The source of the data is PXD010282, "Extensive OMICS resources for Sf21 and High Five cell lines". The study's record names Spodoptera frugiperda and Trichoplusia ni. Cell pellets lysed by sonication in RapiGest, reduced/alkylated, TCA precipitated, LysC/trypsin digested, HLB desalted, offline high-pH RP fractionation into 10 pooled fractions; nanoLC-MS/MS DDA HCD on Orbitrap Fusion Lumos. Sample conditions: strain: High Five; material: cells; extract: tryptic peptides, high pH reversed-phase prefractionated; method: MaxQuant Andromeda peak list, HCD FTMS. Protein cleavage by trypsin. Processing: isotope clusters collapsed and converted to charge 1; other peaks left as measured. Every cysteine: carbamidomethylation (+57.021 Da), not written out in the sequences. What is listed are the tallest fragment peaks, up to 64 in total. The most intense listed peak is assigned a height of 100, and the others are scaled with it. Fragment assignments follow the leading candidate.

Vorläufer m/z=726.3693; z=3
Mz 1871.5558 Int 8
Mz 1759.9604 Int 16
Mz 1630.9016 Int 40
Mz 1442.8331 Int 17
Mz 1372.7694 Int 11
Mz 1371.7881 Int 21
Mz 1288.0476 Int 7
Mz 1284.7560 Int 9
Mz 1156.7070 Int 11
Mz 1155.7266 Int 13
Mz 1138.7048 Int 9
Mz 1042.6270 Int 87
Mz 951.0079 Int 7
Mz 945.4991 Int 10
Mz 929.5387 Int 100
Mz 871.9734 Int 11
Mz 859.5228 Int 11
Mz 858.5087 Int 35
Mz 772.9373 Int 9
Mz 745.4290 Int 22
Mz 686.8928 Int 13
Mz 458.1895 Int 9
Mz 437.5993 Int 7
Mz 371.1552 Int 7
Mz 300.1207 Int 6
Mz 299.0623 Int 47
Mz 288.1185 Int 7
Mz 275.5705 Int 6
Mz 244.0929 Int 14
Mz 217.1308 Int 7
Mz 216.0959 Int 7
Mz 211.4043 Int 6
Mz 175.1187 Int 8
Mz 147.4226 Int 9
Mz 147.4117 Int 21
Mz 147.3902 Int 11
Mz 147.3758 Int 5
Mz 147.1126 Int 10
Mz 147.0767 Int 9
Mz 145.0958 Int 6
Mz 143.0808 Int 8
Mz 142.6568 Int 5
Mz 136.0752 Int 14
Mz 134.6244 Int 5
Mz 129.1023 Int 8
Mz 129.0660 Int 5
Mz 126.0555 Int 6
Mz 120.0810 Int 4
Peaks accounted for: 129.1023 y(1)-H2O, 147.0767 a(2), 147.1126 y(1), 244.0929 int(NE), 288.1185 int(ASE), 745.4290 y(6), 858.5087 y(7), 871.9734 y(16)-NH3^2, 929.5387 y(8), 1042.6270 y(9), 1138.7048 y(10)-NH3, 1155.7266 y(10), 1284.7560 y(11), 1371.7881 y(12), 1442.8331 y(13), 1630.9016 y(15), 1759.9604 y(16)
Proposed peptides:
  SSNEESTASEIIALNNKIEK, probability 0.99
Modified residues: none
Calculated monoisotopic mass: 2176.0859 Da
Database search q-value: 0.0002